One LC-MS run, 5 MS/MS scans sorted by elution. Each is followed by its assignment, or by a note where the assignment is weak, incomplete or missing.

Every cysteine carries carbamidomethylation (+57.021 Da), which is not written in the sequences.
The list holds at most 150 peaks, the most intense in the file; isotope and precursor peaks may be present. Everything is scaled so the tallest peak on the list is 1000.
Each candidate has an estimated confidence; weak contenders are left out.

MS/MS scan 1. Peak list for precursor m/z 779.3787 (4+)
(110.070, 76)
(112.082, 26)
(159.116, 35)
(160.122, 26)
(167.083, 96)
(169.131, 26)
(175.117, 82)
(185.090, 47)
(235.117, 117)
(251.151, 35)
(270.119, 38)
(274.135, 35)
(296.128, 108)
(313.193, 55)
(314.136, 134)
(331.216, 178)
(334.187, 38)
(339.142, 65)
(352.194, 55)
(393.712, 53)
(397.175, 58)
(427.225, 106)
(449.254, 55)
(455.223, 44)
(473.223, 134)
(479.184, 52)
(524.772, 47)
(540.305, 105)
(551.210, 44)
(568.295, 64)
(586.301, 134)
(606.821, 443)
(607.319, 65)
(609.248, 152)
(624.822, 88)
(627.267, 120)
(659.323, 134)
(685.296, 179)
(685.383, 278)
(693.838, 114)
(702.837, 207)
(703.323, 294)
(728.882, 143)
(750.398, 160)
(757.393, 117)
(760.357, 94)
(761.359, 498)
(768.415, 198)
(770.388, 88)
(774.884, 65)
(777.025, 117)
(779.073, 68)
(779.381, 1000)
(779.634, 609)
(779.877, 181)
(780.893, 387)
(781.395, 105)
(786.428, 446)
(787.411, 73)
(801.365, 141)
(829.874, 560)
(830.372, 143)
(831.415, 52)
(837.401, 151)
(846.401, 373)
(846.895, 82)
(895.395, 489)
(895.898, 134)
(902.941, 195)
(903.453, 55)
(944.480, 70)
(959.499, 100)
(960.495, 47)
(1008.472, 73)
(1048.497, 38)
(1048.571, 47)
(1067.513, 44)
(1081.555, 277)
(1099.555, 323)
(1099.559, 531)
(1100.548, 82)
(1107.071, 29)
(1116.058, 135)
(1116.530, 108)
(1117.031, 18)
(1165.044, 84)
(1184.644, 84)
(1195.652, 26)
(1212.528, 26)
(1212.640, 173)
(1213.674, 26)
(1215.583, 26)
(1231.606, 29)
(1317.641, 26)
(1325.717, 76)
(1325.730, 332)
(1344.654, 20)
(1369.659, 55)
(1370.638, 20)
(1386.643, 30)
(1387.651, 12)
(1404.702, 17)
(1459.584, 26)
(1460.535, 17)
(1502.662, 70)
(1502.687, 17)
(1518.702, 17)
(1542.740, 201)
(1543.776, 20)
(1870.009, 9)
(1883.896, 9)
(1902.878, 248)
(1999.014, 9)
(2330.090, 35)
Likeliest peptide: HPTHLVTPSEILMGVSS(+79.97)AEASITTEDRR
Match probability: 0.98
Lower-ranked matches: none
Chemical formula: C128H213N38O48PS | Measured neutral mass: 3113.486 Da
Annotation:
m/z 175.12: y1
m/z 331.22: y2
m/z 524.77: y9 2+
m/z 624.82: y11 2+
m/z 1502.66: y13
m/z 801.37: y14 2+
m/z 829.87: y15 2+
m/z 895.40: y16 2+
m/z 1902.88: y17
m/z 1008.47: y18 2+
m/z 1116.53: y20 2+
m/z 1165.04: y21 2+
m/z 777.03: y21 3+
m/z 1215.58: y22 2+
m/z 235.12: b2
m/z 473.22: b4
m/z 586.30: b5
m/z 685.38: b6
m/z 786.43: b7
m/z 393.71: b7 2+
m/z 1099.56: b10
m/z 1212.64: b11
m/z 606.82: b11 2+
m/z 1325.72: b12
m/z 728.88: b13 2+
m/z 757.39: b14 2+
m/z 659.32: y5-NH3
m/z 760.36: y6-NH3
m/z 959.50: y8-H2O
m/z 1231.61: y11-NH3
m/z 1317.64: y12-H3PO4
m/z 702.84: y13-H3PO4 2+
m/z 846.40: y16-H3PO4 2+
m/z 902.94: y17-H3PO4 2+
m/z 1067.51: y20-H3PO4 2+
m/z 1116.06: y21-H3PO4 2+
m/z 455.22: b4-H2O
m/z 568.30: b5-H2O
m/z 334.19: b6-H2O 2+
m/z 768.42: b7-H2O
m/z 1081.56: b10-H2O
m/z 1184.64: a11
m/z 774.88: prec-H2O 4+
m/z 779.38: prec 4+
m/z 251.15: int(HL)
m/z 314.14: int(PSE)
m/z 449.25: int(PTHL)
m/z 540.31: int(PSEIL)
m/z 110.07: H immonium
m/z 607.32: b11 2+ iso1
m/z 779.63: prec 4+ iso1
m/z 779.88: prec 4+ iso2
m/z 830.37: y15 2+ iso1
m/z 846.90: y16-H3PO4 2+ iso1
m/z 895.90: y16 2+ iso1
m/z 960.50: y8-H2O iso1
m/z 1117.03: y20 2+ iso1

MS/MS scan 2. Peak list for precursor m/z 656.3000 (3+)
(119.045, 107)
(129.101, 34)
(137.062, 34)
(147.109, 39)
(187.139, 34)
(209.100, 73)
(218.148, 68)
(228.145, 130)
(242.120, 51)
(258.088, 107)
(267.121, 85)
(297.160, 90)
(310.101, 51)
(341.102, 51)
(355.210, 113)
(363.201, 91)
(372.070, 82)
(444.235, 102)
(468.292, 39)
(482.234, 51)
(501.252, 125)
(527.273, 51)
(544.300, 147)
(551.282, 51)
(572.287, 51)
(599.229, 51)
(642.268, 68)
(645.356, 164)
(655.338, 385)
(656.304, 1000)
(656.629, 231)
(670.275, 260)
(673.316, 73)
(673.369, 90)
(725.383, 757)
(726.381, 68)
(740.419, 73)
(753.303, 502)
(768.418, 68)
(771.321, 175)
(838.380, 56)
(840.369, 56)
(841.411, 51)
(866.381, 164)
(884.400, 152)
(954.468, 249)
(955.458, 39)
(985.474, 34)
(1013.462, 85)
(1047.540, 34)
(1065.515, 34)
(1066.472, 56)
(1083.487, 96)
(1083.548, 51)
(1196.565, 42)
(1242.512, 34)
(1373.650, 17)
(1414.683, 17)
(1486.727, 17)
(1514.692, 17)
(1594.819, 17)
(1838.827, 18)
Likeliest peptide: RAS(+79.97)FGATIENDPCIHAK
Match probability: 0.99
Lower-ranked matches: none
Chemical formula: C80H128N25O29PS | Measured neutral mass: 1965.878 Da
Annotation:
m/z 218.15: y2
m/z 355.21: y3
m/z 468.29: y4
m/z 725.38: y6
m/z 1083.49: y9
m/z 1196.57: y10
m/z 228.15: b2
m/z 599.23: b5
m/z 670.28: b6
m/z 771.32: b7
m/z 884.40: b8
m/z 1013.46: b9
m/z 1242.51: b11
m/z 129.10: y1-H2O
m/z 1066.47: y9-NH3
m/z 444.24: b4-H3PO4
m/z 501.25: b5-H3PO4
m/z 572.29: b6-H3PO4
m/z 753.30: b7-H2O
m/z 866.38: b8-H2O
m/z 1514.69: b14-H3PO4
m/z 656.30: prec 3+
m/z 258.09: int(PC)
m/z 726.38: y6 iso1

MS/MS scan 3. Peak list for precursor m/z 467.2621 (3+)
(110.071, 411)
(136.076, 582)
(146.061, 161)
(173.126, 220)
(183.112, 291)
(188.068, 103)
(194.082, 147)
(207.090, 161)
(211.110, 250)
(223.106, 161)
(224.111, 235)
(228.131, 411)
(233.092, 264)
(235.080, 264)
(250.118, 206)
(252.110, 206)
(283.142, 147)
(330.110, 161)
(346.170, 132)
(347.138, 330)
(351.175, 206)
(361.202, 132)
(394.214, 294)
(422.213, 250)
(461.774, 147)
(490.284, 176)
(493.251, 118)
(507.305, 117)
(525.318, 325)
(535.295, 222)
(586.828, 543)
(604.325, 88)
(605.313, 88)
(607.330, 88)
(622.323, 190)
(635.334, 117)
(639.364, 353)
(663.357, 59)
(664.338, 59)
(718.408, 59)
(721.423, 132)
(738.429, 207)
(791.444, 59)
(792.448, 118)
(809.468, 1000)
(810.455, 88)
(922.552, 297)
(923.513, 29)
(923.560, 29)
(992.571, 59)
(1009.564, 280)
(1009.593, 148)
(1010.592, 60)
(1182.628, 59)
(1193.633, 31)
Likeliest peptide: LNYSIAVNHLQK
Match probability: 0.99
Lower-ranked matches: none
Chemical formula: C63H102N18O18 | Measured neutral mass: 1398.764 Da
Annotation:
m/z 525.32: y4
m/z 639.36: y5
m/z 738.43: y6
m/z 809.47: y7
m/z 922.55: y8
m/z 461.77: y8 2+
m/z 1009.59: y9
m/z 586.83: y10 2+
m/z 507.31: y4-H2O
m/z 361.20: y6-NH3 2+
m/z 792.45: y7-NH3
m/z 635.33: y11-NH3 2+
m/z 211.11: b2-NH3
m/z 252.11: int(NH)
m/z 493.25: int(NHLQ)
m/z 110.07: H immonium
m/z 136.08: Y immonium
m/z 923.56: y8 iso1
m/z 1010.59: y9 iso1

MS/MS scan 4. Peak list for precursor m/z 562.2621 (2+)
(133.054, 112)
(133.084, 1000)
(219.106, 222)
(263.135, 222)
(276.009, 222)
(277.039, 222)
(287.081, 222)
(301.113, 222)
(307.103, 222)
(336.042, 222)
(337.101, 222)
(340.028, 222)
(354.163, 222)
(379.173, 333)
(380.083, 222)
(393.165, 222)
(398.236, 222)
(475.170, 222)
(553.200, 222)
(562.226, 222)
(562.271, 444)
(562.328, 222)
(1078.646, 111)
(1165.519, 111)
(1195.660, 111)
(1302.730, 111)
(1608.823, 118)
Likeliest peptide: unassigned
Measured neutral mass: 1122.510 Da

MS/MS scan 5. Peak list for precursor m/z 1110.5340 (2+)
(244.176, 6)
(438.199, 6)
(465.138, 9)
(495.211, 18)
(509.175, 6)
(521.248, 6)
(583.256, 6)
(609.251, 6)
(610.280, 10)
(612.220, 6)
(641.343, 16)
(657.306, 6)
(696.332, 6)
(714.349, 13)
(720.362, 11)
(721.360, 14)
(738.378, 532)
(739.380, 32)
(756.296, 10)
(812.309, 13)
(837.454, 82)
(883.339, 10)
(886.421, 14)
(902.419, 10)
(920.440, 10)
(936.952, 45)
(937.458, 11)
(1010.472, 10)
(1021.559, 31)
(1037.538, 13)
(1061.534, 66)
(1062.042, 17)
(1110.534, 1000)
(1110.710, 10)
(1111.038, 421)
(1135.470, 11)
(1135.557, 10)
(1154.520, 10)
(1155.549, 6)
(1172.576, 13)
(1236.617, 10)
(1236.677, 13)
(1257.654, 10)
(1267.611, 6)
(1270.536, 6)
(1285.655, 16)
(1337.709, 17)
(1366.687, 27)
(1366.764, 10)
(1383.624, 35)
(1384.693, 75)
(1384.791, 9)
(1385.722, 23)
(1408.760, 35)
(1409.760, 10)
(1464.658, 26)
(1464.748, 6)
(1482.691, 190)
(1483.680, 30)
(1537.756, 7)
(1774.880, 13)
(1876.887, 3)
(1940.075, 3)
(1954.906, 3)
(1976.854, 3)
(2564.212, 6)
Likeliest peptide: LSFPS(+79.97)AEATSQAIVPPNGEPK
Match probability: 0.98
Lower-ranked matches: none
Chemical formula: C95H151N24O35P | Measured neutral mass: 2219.053 Da
Annotation:
m/z 738.38: y7
m/z 837.45: y8
m/z 1021.56: y10
m/z 1236.68: y12
m/z 1337.71: y13
m/z 1408.76: y14
m/z 1537.76: y15
m/z 936.95: y18 2+
m/z 1010.47: y19 2+
m/z 812.31: b7
m/z 1270.54: b12
m/z 1383.62: b13
m/z 1482.69: b14
m/z 720.36: y7-H2O
m/z 721.36: y7-NH3
m/z 1774.88: y18-H3PO4
m/z 714.35: b7-H3PO4
m/z 886.42: b9-H3PO4
m/z 1172.58: b12-H3PO4
m/z 1285.66: b13-H3PO4
m/z 1384.69: b14-H3PO4
m/z 1464.66: b14-H2O
m/z 1061.53: prec-H3PO4 2+
m/z 1110.53: prec 2+
m/z 465.14: int(PS(+79.97)AE)
m/z 739.38: y7 iso1
m/z 937.46: y18 2+ iso1
m/z 1062.04: prec-H3PO4 2+ iso1
m/z 1111.04: prec 2+ iso1
m/z 1409.76: y14 iso1

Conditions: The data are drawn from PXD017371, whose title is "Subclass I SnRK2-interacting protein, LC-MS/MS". This sample is of Arabidopsis thaliana origin. The sample: material: seedlings, GFP immunoprecipitate; extract: anti-GFP co-immunoprecipitation. Digested with trypsin. Data acquired on TripleTOF 5600.